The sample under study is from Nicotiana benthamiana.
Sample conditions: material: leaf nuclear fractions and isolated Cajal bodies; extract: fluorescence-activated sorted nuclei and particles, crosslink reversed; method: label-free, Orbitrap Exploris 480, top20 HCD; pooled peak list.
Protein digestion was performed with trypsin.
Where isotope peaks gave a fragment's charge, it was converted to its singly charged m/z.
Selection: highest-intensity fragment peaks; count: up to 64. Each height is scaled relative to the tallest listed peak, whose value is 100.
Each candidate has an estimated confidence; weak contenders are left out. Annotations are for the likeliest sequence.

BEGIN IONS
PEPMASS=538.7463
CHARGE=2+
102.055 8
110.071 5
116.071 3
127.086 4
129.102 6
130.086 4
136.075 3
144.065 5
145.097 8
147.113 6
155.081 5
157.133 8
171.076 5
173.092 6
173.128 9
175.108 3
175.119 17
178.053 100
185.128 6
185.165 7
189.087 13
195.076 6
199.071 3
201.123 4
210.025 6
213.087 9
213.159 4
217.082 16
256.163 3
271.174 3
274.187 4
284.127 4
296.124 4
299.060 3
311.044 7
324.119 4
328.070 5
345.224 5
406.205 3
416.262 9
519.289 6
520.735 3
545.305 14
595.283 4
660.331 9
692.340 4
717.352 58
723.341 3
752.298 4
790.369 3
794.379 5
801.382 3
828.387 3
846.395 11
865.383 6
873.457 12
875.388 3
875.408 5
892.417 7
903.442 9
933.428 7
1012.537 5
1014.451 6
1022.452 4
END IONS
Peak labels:
y1: 175.119
y2: 274.187
y3: 345.224
y4: 416.262
y5: 545.305
y6: 660.331
y7: 717.352
y8: 846.395
y9: 933.428
b1: 144.065
y8-18: 828.387
b2-18: 213.087
a1: 116.071
immonium E: 102.055
Top candidate: (ac)-TSEGDEAAVR
Confidence: firm, 99%
Modified residues: acetylation on the N-terminus | Formula: C42H69N13O20 | Monoisotopic mass: 1075.4782 Da | Error: -0.1 ppm | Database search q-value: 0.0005 | Protein match: 26S protease regulatory subunit S10B homolog B (LOC107785094, A0A1S3ZBT5) | Residues whose order the peaks leave open: none